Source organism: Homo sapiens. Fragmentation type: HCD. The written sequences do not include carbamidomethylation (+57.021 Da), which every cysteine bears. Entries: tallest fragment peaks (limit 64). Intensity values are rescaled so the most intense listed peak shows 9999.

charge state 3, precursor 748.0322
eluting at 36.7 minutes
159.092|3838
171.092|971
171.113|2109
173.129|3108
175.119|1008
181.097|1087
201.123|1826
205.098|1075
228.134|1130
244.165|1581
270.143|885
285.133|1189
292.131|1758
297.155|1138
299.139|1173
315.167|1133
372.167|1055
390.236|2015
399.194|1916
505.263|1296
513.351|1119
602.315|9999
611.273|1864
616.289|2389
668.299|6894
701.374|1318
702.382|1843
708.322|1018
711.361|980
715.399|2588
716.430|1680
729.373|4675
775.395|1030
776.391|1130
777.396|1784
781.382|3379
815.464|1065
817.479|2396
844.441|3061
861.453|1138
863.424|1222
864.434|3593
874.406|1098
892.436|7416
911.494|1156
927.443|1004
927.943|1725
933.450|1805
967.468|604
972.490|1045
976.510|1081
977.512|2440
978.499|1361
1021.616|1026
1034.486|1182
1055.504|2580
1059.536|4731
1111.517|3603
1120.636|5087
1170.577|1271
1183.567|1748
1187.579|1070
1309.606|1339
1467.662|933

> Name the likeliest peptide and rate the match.
HFSPFLYYQSQELPN(deam)GSVK
Chance of being right: 0.99

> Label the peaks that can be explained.
- 390.236: y4
- 505.263: y5
- 602.315: y6
- 715.399: y7
- 844.441: y8
- 1059.536: y10
- 285.133: b2
- 372.167: b3
- 616.289: b5
- 729.373: b6
- 892.436: b7
- 1055.504: b8
- 1183.567: b9
- 711.361: b6-H2O
- 701.374: a6

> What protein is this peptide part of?
Na(+)/H(+) exchange regulatory cofactor NHE-RF3 (PDZK1, Q5T2W1), residues 332 to 350 (other genes whose proteins hold it: 1).